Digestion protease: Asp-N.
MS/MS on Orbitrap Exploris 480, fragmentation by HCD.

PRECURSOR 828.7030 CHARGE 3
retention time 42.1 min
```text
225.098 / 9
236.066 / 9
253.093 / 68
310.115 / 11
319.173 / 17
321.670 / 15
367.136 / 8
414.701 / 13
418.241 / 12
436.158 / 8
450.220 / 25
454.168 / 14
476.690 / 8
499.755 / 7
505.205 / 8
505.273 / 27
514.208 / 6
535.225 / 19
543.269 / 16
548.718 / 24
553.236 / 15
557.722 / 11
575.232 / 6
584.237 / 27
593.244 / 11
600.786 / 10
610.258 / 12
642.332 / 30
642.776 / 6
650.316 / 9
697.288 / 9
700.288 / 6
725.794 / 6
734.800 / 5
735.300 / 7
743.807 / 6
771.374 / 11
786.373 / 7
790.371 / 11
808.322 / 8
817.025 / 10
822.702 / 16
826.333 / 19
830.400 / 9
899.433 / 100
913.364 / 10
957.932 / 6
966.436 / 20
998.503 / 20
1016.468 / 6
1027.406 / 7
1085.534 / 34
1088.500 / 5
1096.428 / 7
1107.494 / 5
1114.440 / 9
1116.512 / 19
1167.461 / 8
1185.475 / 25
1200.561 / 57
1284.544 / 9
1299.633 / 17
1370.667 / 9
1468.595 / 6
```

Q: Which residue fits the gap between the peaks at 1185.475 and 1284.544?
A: A gap of 99.069 fits valine (V), residue mass 99.068.

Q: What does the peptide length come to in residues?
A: A total of 27 residues.

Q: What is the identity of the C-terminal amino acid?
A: Arginine, i.e. R.

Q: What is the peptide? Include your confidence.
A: DHGGSVGSESGGSAVDSVAGEHSVSGR
Probability correct: 99%
Other candidates: n/a

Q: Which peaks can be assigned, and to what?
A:
319.173: y3
418.241: y4
505.273: y5
642.332: y6
321.670: y6 2+
771.374: y7
414.701: y8 2+
899.433: y9
450.220: y9 2+
998.503: y10
499.755: y10 2+
1085.534: y11
543.269: y11 2+
1200.561: y12
600.786: y12 2+
1299.633: y13
650.316: y13 2+
1370.667: y14
786.373: y17 2+
966.436: y21 2+
1116.512: y25 2+
253.093: b2
310.115: b3
367.136: b4
454.168: b5
553.236: b6
610.258: b7
697.288: b8
826.333: b9
913.364: b10
1027.406: b12
514.208: b12 2+
1114.440: b13
557.722: b13 2+
1185.475: b14
593.244: b14 2+
1284.544: b15
642.776: b15 2+
700.288: b16 2+
743.807: b17 2+
957.932: y21-NH3 2+
436.158: b5-H2O
535.225: b6-H2O
808.322: b9-H2O
476.690: b11-H2O 2+
505.205: b12-H2O 2+
1096.428: b13-H2O
548.718: b13-H2O 2+
1167.461: b14-H2O
584.237: b14-H2O 2+
1468.595: b17-H2O
734.800: b17-H2O 2+
225.098: a2
822.702: prec-H2O 3+
735.300: b17-H2O 2+ 13C

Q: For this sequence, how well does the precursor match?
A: Theoretical m/z = 828.7042, thus error = -1.5 ppm.

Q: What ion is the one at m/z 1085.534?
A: The annotation at m/z 1085.534 is y11, which stands for the last 11 residues (SVAGEHSVSGR), charge 1+.